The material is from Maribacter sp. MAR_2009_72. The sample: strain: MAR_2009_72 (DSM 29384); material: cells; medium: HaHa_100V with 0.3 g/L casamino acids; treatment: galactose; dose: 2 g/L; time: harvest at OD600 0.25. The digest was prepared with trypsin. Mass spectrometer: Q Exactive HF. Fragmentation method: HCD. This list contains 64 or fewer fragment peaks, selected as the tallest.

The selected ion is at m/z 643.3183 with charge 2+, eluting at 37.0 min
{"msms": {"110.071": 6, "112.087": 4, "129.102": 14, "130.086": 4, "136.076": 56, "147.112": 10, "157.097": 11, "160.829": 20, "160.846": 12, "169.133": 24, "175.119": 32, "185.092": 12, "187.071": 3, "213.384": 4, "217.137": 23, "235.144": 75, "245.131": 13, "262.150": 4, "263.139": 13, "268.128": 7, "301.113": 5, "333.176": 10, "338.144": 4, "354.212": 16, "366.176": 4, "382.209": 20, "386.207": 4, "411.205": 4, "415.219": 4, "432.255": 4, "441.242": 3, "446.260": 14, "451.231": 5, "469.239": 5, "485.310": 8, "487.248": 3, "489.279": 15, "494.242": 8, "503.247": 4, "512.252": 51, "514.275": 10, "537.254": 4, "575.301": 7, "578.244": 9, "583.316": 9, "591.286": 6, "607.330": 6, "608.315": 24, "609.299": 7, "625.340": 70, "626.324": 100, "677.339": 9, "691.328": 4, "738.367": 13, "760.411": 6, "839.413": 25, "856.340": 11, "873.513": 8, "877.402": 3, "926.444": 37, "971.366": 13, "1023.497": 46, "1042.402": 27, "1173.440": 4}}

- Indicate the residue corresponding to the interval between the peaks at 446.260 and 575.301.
  The gap is 129.041, which matches glutamate (E), residue mass 129.043.

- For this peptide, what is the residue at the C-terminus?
  Lysine [K].

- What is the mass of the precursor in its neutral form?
  1284.622 Da, the result of (m/z minus 1.00728) times 2.

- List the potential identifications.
  YVPSTYEIGEK
Est. probability: 99%

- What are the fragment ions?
  129.102: y1-H2O
130.086: y1-NH3
136.076: imm. Y
147.112: y1
235.144: a2
245.131: b2-H2O
263.139: b2
333.176: y3
411.205: y7-H2O^2
446.260: y4
503.247: y9-H2O^2
512.252: y9^2
575.301: y5
578.244: internal-PSTYE
691.328: internal-PSTYEI
738.367: y6
839.413: y7
926.444: y8
1023.497: y9

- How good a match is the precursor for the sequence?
  Theoretical m/z = 643.3192, thus error = -1.3 ppm.

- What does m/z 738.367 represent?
  That's y6 at m/z 738.367, in other words the last 6 residues (YEIGEK), charge 1+.

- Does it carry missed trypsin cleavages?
  Missed sites: 0.